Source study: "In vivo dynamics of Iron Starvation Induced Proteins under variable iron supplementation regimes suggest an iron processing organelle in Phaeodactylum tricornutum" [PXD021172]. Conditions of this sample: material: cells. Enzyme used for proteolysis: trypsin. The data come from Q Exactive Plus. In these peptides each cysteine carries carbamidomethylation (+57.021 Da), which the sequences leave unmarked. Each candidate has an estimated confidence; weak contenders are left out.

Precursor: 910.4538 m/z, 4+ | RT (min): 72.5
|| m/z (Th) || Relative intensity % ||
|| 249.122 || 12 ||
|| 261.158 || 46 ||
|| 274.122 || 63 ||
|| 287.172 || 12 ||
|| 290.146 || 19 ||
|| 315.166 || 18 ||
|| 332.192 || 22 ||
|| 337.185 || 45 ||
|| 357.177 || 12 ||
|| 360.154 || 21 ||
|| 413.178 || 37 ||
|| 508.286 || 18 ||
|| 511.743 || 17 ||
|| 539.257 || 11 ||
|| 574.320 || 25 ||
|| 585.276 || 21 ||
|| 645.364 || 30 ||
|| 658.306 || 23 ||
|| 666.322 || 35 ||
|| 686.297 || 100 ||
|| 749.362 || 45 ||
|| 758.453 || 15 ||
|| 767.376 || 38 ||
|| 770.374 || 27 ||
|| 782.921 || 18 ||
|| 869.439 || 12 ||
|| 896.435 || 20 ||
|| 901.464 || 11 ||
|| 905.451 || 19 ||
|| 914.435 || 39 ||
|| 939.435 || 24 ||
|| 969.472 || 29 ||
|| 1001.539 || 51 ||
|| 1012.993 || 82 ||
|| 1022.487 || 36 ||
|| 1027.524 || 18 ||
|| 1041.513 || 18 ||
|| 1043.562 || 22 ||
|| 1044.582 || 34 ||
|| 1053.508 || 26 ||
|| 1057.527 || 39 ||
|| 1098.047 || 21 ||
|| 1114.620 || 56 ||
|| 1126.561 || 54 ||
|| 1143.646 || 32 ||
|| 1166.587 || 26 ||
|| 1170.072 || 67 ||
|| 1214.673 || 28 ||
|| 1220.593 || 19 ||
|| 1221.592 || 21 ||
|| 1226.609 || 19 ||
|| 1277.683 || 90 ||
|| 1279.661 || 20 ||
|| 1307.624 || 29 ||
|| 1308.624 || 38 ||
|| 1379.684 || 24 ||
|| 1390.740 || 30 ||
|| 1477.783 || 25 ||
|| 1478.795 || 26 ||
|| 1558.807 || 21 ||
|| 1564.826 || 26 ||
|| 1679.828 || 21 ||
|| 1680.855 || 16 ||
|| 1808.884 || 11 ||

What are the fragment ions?
- 290.15: y2 +DR
- 645.36: y5 +NKI
- 758.45: y6 +I
- 1001.54: y8 +NE
- 1114.62: y9 +L
- 1277.68: y10 +Y
- 1477.78: y12 +SI
- 1564.83: y13 +S
- 782.92: y13++
- 1679.83: y14 +D
- 1808.88: y15 +E
- 969.47: y16++ +E
- 1012.99: y17++ +S
- 1098.05: y19++ +GI
- 1126.56: y20++ +G
- 1170.07: y21++ +S
- 1226.61: y22++ +L
- 274.12: b2 +CL
- 539.26: b5 +PPA
- 686.30: b6 +M(+15.99)
- 939.44: b9 +PGV
- 896.44: y15-NH3++
- 1022.49: b10-H2O
- 658.31: a6
- 249.12: int. TF
- 261.16: int. FL
- 315.17: int. LSGG
- 357.18: int. LNE
- 1478.80: y12 M+1

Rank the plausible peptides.
CLPPAM(+15.99)PGVTFLSGGISEEDSSIYLNEINKIDR 90%

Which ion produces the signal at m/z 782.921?
At m/z 782.921: y13++, corresponding to the last 13 residues (SSIYLNEINKIDR), charge 2+.